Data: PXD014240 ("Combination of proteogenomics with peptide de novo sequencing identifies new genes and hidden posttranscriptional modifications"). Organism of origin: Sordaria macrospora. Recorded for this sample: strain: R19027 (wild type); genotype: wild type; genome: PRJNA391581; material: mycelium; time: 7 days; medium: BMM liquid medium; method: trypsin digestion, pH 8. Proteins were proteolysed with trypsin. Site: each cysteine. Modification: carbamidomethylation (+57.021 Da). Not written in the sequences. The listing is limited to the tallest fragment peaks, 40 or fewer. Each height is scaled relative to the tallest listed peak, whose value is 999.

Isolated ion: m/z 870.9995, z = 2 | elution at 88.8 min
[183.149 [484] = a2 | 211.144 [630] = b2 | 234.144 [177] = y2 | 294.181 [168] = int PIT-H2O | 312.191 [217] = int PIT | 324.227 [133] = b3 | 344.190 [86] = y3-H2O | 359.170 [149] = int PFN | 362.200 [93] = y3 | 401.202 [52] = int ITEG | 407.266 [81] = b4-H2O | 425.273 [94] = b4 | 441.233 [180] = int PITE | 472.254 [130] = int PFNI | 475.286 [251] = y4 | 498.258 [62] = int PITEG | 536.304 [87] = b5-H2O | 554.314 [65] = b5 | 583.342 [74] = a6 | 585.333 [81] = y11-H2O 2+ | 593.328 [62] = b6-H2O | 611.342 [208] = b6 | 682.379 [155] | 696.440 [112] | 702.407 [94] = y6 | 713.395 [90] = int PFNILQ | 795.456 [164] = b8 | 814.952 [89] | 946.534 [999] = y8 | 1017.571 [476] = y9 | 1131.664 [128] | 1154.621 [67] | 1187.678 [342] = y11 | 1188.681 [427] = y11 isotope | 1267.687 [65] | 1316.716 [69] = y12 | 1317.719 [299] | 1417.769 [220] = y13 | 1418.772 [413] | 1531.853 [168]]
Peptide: LPITEGLAPFNILQSK (prob. 99%)
Modified residues: none
Molecular formula: C81H133N19O23
Calculated monoisotopic mass: 1739.9822 Da
Explained intensity: 81%
Bonds covered: 11 of 15
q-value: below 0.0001
Protein's organism: Sordaria macrospora
Neutral mass: 1739.984 Da
Order taken from the database: L1-P2, P9-F10, N11-I12, S15-K16